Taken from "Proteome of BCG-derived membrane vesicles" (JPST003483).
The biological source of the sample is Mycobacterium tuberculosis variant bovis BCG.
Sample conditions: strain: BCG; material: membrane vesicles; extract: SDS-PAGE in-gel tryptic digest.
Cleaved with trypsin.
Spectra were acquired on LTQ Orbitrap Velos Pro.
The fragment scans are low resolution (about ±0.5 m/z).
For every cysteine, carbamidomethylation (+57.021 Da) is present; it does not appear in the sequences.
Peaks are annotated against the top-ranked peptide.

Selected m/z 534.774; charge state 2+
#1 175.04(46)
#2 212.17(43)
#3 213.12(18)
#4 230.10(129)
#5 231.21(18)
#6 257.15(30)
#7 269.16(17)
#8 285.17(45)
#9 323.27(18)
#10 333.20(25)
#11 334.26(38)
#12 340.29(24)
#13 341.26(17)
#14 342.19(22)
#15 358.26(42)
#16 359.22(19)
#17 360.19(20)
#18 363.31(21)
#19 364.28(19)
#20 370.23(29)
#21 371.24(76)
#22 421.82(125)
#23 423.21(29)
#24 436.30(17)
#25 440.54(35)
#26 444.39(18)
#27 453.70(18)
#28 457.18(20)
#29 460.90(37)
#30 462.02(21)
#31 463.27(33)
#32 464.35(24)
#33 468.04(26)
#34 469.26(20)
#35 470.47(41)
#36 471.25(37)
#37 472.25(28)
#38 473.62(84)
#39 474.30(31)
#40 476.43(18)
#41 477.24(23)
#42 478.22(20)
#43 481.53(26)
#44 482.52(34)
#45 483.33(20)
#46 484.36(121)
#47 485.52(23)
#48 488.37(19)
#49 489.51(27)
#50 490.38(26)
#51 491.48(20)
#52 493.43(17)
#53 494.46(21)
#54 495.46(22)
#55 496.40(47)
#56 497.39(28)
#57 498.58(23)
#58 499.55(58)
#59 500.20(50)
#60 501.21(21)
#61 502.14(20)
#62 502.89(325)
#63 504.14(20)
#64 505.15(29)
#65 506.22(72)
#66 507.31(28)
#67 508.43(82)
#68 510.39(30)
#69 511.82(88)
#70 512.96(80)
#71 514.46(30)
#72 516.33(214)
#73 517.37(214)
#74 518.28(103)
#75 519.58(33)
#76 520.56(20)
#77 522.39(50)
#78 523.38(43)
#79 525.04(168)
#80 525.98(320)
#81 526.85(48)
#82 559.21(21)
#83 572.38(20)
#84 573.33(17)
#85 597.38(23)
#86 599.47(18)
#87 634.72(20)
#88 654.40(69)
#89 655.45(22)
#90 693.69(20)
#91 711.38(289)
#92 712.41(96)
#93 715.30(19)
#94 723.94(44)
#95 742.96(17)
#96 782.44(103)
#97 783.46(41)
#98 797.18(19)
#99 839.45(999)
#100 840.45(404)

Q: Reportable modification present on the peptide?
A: No modifications to list.

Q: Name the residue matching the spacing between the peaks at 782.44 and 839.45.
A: Delta = 57.01; match: glycine (G) (residue mass 57.02).

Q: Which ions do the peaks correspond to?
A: b2-H2O = 212.17, b2 = 230.10, b4-H2O = 340.29, b4 = 358.26, y3 = 363.31, y10++ = 484.36, y4 = 510.39, p-H2O++ = 525.98, y5 = 597.38, y6 = 654.40, y6 13C = 655.45, y7 = 711.38, y7 13C = 712.41, y8 = 782.44, y8 13C = 783.46, y9 = 839.45, y9 13C = 840.45

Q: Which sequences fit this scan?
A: TKGAGGSFTSR [very strong, 99%]

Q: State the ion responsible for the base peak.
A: The peak at m/z 839.45 belongs to y9, i.e. the last 9 residues (GAGGSFTSR), charge 1+.

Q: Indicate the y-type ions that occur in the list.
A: y3, y4, y5, y6, y7, y8, y9 and y10.